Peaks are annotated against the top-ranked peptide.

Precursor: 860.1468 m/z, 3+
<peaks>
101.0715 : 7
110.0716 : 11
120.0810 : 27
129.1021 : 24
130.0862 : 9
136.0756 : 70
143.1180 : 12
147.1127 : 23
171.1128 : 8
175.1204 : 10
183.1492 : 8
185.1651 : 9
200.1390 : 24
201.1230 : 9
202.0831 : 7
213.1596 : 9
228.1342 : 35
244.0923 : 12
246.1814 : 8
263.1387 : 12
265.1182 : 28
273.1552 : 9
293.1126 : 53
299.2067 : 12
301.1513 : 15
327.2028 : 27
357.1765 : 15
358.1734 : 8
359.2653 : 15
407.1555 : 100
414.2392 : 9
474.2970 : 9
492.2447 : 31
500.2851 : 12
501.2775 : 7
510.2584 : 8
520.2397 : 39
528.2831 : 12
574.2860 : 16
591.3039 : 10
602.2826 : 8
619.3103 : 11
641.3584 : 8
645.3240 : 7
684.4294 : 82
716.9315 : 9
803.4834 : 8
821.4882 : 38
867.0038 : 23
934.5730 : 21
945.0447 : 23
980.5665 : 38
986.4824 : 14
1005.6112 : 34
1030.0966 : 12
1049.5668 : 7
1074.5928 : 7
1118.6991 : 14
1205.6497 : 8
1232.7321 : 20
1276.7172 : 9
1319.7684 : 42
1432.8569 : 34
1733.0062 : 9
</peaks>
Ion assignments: y_1 at 147.11, y_2 at 246.18, y_3 at 359.27, y_4 at 474.30, y_6 at 684.43, y_7 at 821.49, y_8 at 934.57, y_9 at 1005.61, y_10 at 1118.70, y_11 at 1232.73, y_12 at 1319.77, y_13 at 1432.86, y_13^2+ at 716.93, y_17 at 1733.01, y_17^2+ at 867.00, y_19^2+ at 945.04, y_20^2+ at 980.57, y_21^2+ at 1030.10, b_2 at 293.11, b_3 at 407.16, b_4 at 520.24, b_5 at 619.31, y_1-H2O at 129.10, y_1-NH3 at 130.09, y_7-H2O at 803.48, b_5-NH3 at 602.28, a_2 at 265.12, a_4 at 492.24, VA-CO internal at 143.12, VA internal at 171.11, LV-CO internal at 185.17, NL-CO internal at 200.14, LS internal at 201.12, SN internal at 202.08, LV internal at 213.16, NL internal at 228.13, EN internal at 244.09, GVSG internal at 301.15, NLV internal at 327.20, ENL internal at 357.18, imm. H at 110.07, imm. Y at 136.08
Candidate: YENLVAGVSGGVLSNLALHPLDLVK, very high
Modified residues: none
Molecular formula: C117H192N30O35
Precursor mass error: +0.7 ppm
Cleavages seen: 18 of 24
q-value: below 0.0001
Source protein: Solute carrier family 25 member 32 (Slc25a32, Q8BMG8)
Precursor neutral mass: 2577.419 Da

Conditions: The sample comes from Mus musculus. Sample conditions: genotype: wild type; material: lung; extract: integral membrane fraction (carbonate-extracted); time: adult. The peptides result from digestion with trypsin.